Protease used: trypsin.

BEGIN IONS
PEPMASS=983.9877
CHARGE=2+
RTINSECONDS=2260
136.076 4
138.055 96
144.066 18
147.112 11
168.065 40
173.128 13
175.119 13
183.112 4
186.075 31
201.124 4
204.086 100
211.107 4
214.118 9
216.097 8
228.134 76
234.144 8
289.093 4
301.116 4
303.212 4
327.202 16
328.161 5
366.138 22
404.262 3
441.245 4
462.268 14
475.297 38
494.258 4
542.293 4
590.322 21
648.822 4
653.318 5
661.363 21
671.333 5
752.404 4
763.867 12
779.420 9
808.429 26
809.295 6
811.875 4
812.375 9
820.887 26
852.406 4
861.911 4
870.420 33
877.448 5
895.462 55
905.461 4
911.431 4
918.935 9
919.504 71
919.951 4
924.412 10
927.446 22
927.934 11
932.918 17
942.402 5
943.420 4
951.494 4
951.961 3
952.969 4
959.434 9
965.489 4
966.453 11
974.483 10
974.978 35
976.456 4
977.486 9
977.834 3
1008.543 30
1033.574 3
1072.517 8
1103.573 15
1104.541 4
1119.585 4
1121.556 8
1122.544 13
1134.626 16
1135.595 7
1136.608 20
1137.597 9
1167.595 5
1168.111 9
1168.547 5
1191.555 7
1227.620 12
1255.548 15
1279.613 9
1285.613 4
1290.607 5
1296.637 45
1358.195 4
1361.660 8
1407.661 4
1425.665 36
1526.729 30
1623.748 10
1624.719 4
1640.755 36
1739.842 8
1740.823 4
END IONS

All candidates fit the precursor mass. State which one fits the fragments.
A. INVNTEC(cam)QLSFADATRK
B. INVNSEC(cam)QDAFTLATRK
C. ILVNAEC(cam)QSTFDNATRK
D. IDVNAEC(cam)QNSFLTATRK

INVNTEC(cam)QLSFADATRK (A). Matched b and y ions: 27 for A, 14 for B, 7 for C and 6 for D.

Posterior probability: 99%
Matched peaks: y1 = 147.112, y2 = 303.212, y3 = 404.262, y4 = 475.297, y5 = 590.322, y6 = 661.363, y7 = 808.429, y8 = 895.462, y9 = 1008.543, y10 = 1136.608, y11 = 1296.637, y11 2+ = 648.822, y12 = 1425.665, y13 = 1526.729, y13 2+ = 763.867, y14 = 1640.755, y14 2+ = 820.887, y15 = 1739.842, y15 2+ = 870.420, y16 2+ = 927.446, b2 = 228.134, b3 = 327.202, b4 = 441.245, b5 = 542.293, b6 = 671.333, b8 = 959.434, b9 = 1072.517, y8-H2O = 877.448, y10-NH3 = 1119.585, y11-NH3 = 1279.613, y12-H2O = 1407.661, y14-NH3 = 1623.748, y14-H2O 2+ = 811.875, y14-NH3 2+ = 812.375, y15-NH3 2+ = 861.911, y16-NH3 2+ = 918.935, b2-NH3 = 211.107, b6-H2O = 653.318, b8-NH3 = 942.402, precursor-H2O 2+ = 974.978, int LS-CO = 173.128, int LS-H2O = 183.112, int LS = 201.124, int NV = 214.118, int NT = 216.097, int NVN = 328.161